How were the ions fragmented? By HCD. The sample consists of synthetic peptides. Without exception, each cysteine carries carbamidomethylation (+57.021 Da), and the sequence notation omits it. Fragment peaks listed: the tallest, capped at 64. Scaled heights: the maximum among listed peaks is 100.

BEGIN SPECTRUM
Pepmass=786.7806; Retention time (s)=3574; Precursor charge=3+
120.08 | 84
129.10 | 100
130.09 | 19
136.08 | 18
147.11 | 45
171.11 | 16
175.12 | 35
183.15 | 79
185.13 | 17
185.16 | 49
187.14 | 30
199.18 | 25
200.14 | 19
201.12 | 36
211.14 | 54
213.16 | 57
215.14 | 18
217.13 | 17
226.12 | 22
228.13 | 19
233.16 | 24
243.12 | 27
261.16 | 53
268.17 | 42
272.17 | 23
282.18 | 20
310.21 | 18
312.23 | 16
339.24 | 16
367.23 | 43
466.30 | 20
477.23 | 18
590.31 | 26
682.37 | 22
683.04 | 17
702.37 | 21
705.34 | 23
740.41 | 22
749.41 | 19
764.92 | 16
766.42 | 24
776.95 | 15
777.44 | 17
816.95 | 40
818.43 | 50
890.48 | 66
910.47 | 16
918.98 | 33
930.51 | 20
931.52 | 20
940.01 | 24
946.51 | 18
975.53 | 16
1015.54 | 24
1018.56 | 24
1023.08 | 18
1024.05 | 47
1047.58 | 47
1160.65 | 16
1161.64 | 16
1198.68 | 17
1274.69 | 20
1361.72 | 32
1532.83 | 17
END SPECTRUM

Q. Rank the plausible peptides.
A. LVPLGVFTGLSNLTKLDISENK [secure, 99%]

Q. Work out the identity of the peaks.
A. 129.10 [y1-H2O], 120.08 [Imm-F], 890.48 [y16^2], 213.16 [b2], 261.16 [y2], 818.43 [y7], 185.16 [a2], 1047.58 [y9], 147.11 [y1], 367.23 [internal-VPLG], 268.17 [internal-PLG], 816.95 [y15^2], 1361.72 [y12], 590.31 [y5], 940.01 [y17^2], 766.42 [y14^2], 705.34 [y6], 1274.69 [y11], 130.09 [y1-NH3], 477.23 [y4], 946.51 [y8], 310.21 [b3], 1198.68 [b12], 1160.65 [y10]